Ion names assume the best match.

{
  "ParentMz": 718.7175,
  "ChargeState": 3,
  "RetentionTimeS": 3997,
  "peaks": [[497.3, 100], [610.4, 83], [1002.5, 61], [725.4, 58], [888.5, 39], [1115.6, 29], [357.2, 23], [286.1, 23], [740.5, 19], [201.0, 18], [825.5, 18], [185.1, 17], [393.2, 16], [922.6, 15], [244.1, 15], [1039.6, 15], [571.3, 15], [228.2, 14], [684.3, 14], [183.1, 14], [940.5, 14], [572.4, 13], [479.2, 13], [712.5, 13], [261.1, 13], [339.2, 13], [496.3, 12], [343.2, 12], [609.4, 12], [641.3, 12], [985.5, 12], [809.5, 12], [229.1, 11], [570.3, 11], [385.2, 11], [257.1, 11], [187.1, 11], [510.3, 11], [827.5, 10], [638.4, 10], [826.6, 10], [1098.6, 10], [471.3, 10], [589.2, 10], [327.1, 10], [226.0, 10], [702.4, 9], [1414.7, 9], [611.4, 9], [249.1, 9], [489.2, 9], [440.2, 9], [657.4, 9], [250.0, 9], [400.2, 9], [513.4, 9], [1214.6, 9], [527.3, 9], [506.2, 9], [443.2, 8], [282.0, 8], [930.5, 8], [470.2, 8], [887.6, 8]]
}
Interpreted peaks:
- y1, 185.1
- b3, 286.1
- a4, 357.2
- b4, 385.2
- y3, 400.2
- b5-NH3, 496.3
- y4, 497.3
- b5, 513.4
- y5, 610.4
- y5 isotope, 611.4
- b6, 641.3
- y6, 725.4
- b7, 740.5
- b8, 827.5
- y7, 888.5
- b9, 940.5
- b18++ or y8-NH3, 985.5
- y8, 1002.5
- b10, 1039.6
- y9-NH3, 1098.6
- y9, 1115.6
- y10, 1214.6
- y12, 1414.7
Sequence: GIDVQQVSLVINYDLPTNR[Label:13C(6)15N(4)]
Conf.: almost certain, 99%
Other candidates: none found
Formula: C88[13C]6H154N22[15N]4O31
Calculated monoisotopic mass: 2153.1356 Da
Mass error: -2.3 ppm
Bond coverage: 15 of 18
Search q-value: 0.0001

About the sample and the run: Sample from Homo sapiens. Sample conditions: strain: HEK293 Flp-In T-REx; material: whole cell lysate; medium: SILAC DMEM high glucose with 10% dialyzed FBS; time: 72 h after siRNA transfection; silac mix: TRABD siRNA versus non-targeting siRNA. Protease for the digest: trypsin. The measurements used Orbitrap Ascend as the mass spectrometer and HCD for fragmentation. MS2 resolution: low (0.5 m/z tolerance).